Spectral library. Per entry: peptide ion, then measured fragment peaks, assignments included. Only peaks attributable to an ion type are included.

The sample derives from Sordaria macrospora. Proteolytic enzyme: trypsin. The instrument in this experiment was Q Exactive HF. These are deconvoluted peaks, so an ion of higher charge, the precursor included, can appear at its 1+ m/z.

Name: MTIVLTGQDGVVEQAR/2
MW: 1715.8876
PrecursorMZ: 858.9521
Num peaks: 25
175.119 189 y1
185.166 251 int(IV-CO)
187.145 123 int(TI-CO)
205.101 108 a2
213.160 245 int(IV)
215.086 539 b2-H2O
215.139 206 int(TI)
229.118 160 int(VE)
233.096 295 b2
314.209 183 int(TIV)
328.170 999 b3-H2O
346.180 389 b3
374.215 157 y3
417.255 212 a4
427.239 85 b4-H2O
445.247 241 b4
503.259 169 y4
602.328 193 y5
758.416 579 y7
873.442 166 y8
1001.502 100 y9
1058.524 602 y10
1159.573 657 y11
1272.656 436 y12
1371.723 141 y13
Confidence: very strong, 99%